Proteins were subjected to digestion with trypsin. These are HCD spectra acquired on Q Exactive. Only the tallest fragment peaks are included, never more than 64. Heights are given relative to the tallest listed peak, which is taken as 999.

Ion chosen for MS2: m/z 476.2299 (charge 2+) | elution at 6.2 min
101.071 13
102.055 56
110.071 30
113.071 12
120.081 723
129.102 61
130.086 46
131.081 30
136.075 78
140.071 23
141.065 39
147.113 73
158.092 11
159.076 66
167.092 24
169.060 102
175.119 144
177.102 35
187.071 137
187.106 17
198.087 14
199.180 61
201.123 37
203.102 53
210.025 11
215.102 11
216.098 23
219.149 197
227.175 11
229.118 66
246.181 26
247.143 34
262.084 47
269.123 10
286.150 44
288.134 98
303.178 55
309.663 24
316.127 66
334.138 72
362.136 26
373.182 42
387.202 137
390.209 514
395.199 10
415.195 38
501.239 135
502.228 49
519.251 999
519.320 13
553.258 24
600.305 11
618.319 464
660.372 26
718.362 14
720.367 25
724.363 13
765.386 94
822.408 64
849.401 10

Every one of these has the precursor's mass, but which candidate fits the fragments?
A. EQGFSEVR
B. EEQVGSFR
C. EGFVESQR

Option C: EGFVESQR. How many b and y ions match? 2 for A, 2 for B and 10 for C.

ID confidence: very high, 99%
Annotated peaks: 101.071 -> imm. Q | 102.055 -> a1 | 120.081 -> imm. F | 158.092 -> y1-NH3 | 159.076 -> a2 | 169.060 -> b2-H2O | 175.119 -> y1 | 187.071 -> b2 | 198.087 -> SQ-H2O internal | 201.123 -> VE-CO internal | 216.098 -> SQ internal | 219.149 -> FV-CO internal | 229.118 -> VE internal | 247.143 -> FV internal | 286.150 -> y2-NH3 | 303.178 -> y2 | 309.663 -> y5++ | 316.127 -> b3-H2O | 334.138 -> b3 | 373.182 -> y3-NH3 | 390.209 -> y3 | 415.195 -> b4-H2O | 501.239 -> y4-H2O | 502.228 -> y4-NH3 | 519.251 -> y4 | 600.305 -> y5-H2O | 618.319 -> y5 | 765.386 -> y6 | 822.408 -> y7